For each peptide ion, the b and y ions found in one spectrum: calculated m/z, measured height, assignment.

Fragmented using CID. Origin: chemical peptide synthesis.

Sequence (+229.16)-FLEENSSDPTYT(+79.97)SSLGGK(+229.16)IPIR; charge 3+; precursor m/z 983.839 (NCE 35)
<pre>
1151.542|100 "b8"
851.461|98 "y13++"
899.987|93 "y14++"
957.500|37 "y15++"
628.898|17 "y10++"
619.365|8 "b3"
949.483|8 "b6"
385.256|7 "y3"
748.408|7 "b4"
862.451|7 "b5"
969.641|7 "y7"
377.239|6 "b1"
912.619|6 "y6"
490.323|5 "b2"
585.382|5 "y9++"
1036.515|5 "b7"
1101.554|5 "y18++"
1349.642|5 "b10"
1388.198|5 "b21++"
1082.725|4 "y8"
1256.789|4 "y10"
1283.130|4 "b19++"
1287.139|4 "y21++"
485.324|3 "y7++"
498.340|3 "y4"
541.866|3 "y8++"
1044.532|3 "y17++"
1169.757|3 "y9"
1331.656|3 "b20++"
456.813|2 "y6++"
719.405|2 "y11++"
855.598|2 "y5"
1166.075|2 "y19++"
1226.588|2 "b18++"
1230.596|2 "y20++"
1512.706|2 "b11"
428.303|1 "y5++"
800.937|1 "y12++"
1001.016|1 "y16++"
1437.803|1 "y11"
</pre>

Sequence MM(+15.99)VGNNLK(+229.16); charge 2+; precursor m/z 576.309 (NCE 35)
<pre>
376.276|100 "y1"
774.467|93 "y5"
378.152|63 "b3"
873.536|44 "y6"
489.360|33 "y2"
279.083|22 "b2"
603.403|22 "y3"
776.343|22 "b7"
549.216|19 "b5"
717.446|19 "y4"
437.271|15 "y6++"
387.737|11 "y5++"
435.173|11 "b4"
663.259|11 "b6"
510.789|7 "y7++"
</pre>

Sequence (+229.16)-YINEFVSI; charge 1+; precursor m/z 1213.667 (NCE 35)
<pre>
995.540|100 "b6"
896.472|71 "b5"
1082.572|42 "b7"
749.403|34 "b4"
620.361|10 "b3"
506.318|9 "b2"
393.234|6 "b1"
</pre>

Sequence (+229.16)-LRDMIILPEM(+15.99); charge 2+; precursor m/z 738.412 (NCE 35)
<pre>
1084.675|100 "b7"
392.149|48 "y3"
655.889|33 "b9++"
542.841|30 "b7++"
971.591|27 "b6"
614.382|18 "b3"
505.233|14 "y4"
591.367|8 "b8++"
858.507|8 "b5"
486.299|5 "b6++"
862.441|5 "y7"
1310.770|3 "b9"
295.096|2 "y2"
429.757|2 "b5++"
618.317|1 "y5"
745.423|1 "b4"
</pre>

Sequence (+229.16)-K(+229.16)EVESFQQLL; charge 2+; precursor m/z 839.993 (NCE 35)
<pre>
774.445|100 "b9++"
717.903|96 "b8++"
653.874|21 "b7++"
1306.741|8 "b7"
944.582|7 "b4"
589.845|5 "b6++"
1178.682|5 "b6"
516.310|3 "b5++"
587.428|3 "b1"
716.471|3 "b2"
815.539|3 "b3"
1031.614|3 "b5"
1434.799|1 "b8"
</pre>

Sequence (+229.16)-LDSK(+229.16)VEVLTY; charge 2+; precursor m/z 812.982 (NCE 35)
<pre>
671.921|100 "b8++"
615.379|89 "b7++"
565.845|86 "b6++"
722.445|55 "b9++"
458.281|23 "b2"
1167.682|23 "y8"
501.323|12 "b5++"
343.254|8 "b1"
1130.682|6 "b6"
1229.751|6 "b7"
1282.709|6 "y9"
1001.640|4 "b5"
902.571|3 "b4"
1342.835|3 "b8"
545.313|2 "b3"
1080.650|2 "y7"
</pre>

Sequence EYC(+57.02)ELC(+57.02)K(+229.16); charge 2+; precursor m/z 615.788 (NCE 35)
<pre>
536.306|100 "y2"
376.276|49 "y1"
469.735|33 "y5++"
649.390|33 "y3"
695.271|18 "b5"
778.433|15 "y4"
855.301|8 "b6"
582.186|6 "b4"
453.144|4 "b3"
938.464|4 "y5"
551.267|1 "y6++"
</pre>

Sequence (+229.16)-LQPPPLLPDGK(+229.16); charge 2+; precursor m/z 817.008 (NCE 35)
<pre>
1162.703|100 "y9"
471.313|72 "b2"
433.297|50 "y2"
645.377|41 "y4"
1200.719|37 "b9"
343.254|26 "b1"
581.855|23 "y9++"
988.639|16 "b7"
1065.651|15 "y8"
376.276|13 "y1"
533.329|13 "y8++"
758.461|11 "y5"
968.598|10 "y7"
568.366|8 "b3"
875.555|7 "b6"
871.545|6 "y6"
762.471|5 "b5"
1290.762|5 "y10"
665.418|4 "b4"
1257.740|4 "b10"
484.803|2 "y7++"
548.324|2 "y3"
</pre>

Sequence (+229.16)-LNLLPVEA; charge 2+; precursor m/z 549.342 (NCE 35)
<pre>
683.465|100 "b4"
415.219|66 "y4"
879.586|16 "b6"
219.098|4 "y2"
528.303|3 "y5"
570.381|3 "b3"
</pre>

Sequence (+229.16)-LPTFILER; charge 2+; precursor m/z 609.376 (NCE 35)
<pre>
875.499|100 "y7"
343.254|40 "b1"
801.507|20 "b5"
1043.634|20 "b7"
688.423|15 "b4"
914.591|11 "b6"
175.119|4 "y1"
417.246|2 "y3"
530.330|2 "y4"
541.355|2 "b3"
677.398|2 "y5"
778.446|2 "y6"
</pre>

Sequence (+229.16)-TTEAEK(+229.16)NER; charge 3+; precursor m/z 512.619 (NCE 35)
<pre>
681.369|100 "b8++"
488.275|53 "y6++"
388.235|33 "y4++"
561.308|25 "b3"
559.827|23 "b6++"
616.848|23 "b7++"
175.119|15 "y1"
761.388|13 "b5"
603.320|10 "y8++"
632.345|7 "b4"
304.162|4 "y2"
331.218|4 "b1"
432.266|4 "b2"
552.796|4 "y7++"
452.756|3 "y5++"
418.204|2 "y3"
1205.632|1 "y8"
</pre>

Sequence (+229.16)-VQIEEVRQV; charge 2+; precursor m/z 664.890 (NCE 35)
<pre>
828.466|100 "b5"
501.314|89 "y4"
542.322|79 "b7++"
606.351|38 "b8++"
699.424|30 "b4"
1000.542|24 "y8"
630.357|20 "y5"
457.297|19 "b2"
329.239|18 "b1"
927.535|18 "b6"
570.381|14 "b3"
759.400|12 "y6"
872.484|12 "y7"
402.246|10 "y3"
246.145|2 "y2"
1083.636|2 "b7"
500.775|1 "y8++"
</pre>

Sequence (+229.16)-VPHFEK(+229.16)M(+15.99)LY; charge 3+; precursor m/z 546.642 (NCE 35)
<pre>
464.754|100 "y5++"
563.350|92 "b3"
400.233|71 "y4++"
282.179|50 "b3++"
420.234|37 "b5++"
329.239|34 "b1"
355.713|26 "b4++"
598.863|26 "b6++"
538.288|24 "y6++"
799.459|21 "y4"
426.291|18 "b2"
442.201|18 "y3"
928.501|16 "y5"
655.344|11 "y8++"
672.381|8 "b7++"
1075.570|8 "y6"
295.165|5 "y2"
710.419|5 "b4"
</pre>

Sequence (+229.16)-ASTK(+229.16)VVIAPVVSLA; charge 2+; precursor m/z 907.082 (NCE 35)
<pre>
806.016|100 "b12++"
712.966|79 "b10++"
762.500|78 "b11++"
614.905|65 "b8++"
1228.803|55 "b8"
1157.766|35 "b7"
579.387|29 "b7++"
862.558|20 "b13++"
1044.682|18 "b6"
585.361|12 "y6"
656.398|10 "y7"
662.942|9 "y11++"
945.613|9 "b5"
846.545|6 "b4"
301.207|2 "b1"
389.239|2 "y4"
756.982|2 "y13++"
769.482|2 "y8"
868.550|2 "y9"
1424.924|2 "b10"
1324.877|1 "y11"
1425.924|1 "y12"
</pre>